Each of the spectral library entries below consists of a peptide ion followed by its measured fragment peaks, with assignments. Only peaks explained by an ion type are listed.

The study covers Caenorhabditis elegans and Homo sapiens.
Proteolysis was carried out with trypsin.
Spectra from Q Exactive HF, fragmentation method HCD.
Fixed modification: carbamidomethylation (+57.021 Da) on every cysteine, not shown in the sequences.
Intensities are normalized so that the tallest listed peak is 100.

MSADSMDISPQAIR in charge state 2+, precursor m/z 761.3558
175.119=100 y1
191.085=35 a2
201.070=23 b2-H2O
219.080=43 b2
272.105=29 b3-H2O
274.103=31 int(SAD)
584.352=62 y5
671.385=94 y6
784.471=53 y7
899.495=69 y8
1030.537=33 y9
1117.569=41 y10
1232.591=29 y11
1303.623=16 y12
ID confidence: almost certain, 99%

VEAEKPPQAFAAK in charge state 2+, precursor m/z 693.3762
101.071=8 imm. Q
102.055=9 imm. E
120.081=10 imm. F
129.102=90 y1-H2O
130.087=15 y1-NH3
147.113=33 y1
200.140=6 y2-H2O
201.124=34 a2
218.150=15 y2
229.118=54 b2
289.188=8 y3
300.155=27 b3
323.172=6 int(PPQ)
330.130=7 int(EAE)
394.210=7 int(PPQA)
415.234=8 y8++
429.198=11 b4
479.278=8 y9++
579.322=8 y11++
612.315=10 int(PPQAFA)
618.320=5 y6-NH3
732.403=14 y7
829.458=100 y8
957.551=13 y9
1157.638=9 y11
ID confidence: almost certain, 99%

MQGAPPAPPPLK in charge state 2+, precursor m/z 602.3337
84.045=7 imm. Q-NH3
84.081=11 imm. K-NH3
86.097=28 imm. L/I
101.071=8 imm. Q
104.053=77 imm. M
129.103=18 y1-H2O
130.086=9 y1-NH3
141.102=7 int(AP-CO)
147.113=19 y1
167.118=3 int(PP-CO)
169.097=8 int(AP)
186.088=14 int(QG)
195.113=7 int(PP)
226.119=4 int(GAP)
232.111=3 a2
243.079=18 b2-NH3
257.124=13 int(QGA)
260.107=50 b2
266.150=12 int(APP)
300.102=6 b3-NH3
317.128=81 b3
357.251=13 y3
360.169=12 a4
360.226=11 y7++
363.203=7 int(PPAP)
371.138=7 b4-NH3
388.167=14 b4
408.752=38 y8++
436.290=6 y4-H2O
454.304=27 y4
551.356=100 y5
622.391=8 y6
719.447=14 y7
816.498=100 y8
944.556=18 y10
ID confidence: almost certain, 99%

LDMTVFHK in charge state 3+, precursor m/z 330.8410
72.082=11 imm. V
74.061=4 y1++
84.081=7 imm. K-NH3
86.097=100 imm. L/I
88.040=5 imm. D
104.053=18 imm. M
110.072=22 imm. H
120.081=9 imm. F
129.102=9 y1-H2O
130.086=7 y1-NH3
147.113=11 y1
201.124=11 a2
205.101=3 int(MT-CO)
215.084=2 int(MT-H2O)
219.080=37 int(DM-CO)
229.118=5 b2
233.096=3 int(MT)
247.075=6 int(DM)
257.140=5 int(FH-CO)
266.161=12 y2-H2O
284.171=21 y2
285.135=19 int(FH)
348.122=3 int(DMT)
384.204=4 int(VFH)
413.232=2 y3-H2O
431.240=12 y3
485.254=3 int(TVFH)
530.309=6 y4
613.345=2 y5-H2O
631.357=14 y5
ID confidence: almost certain, 99%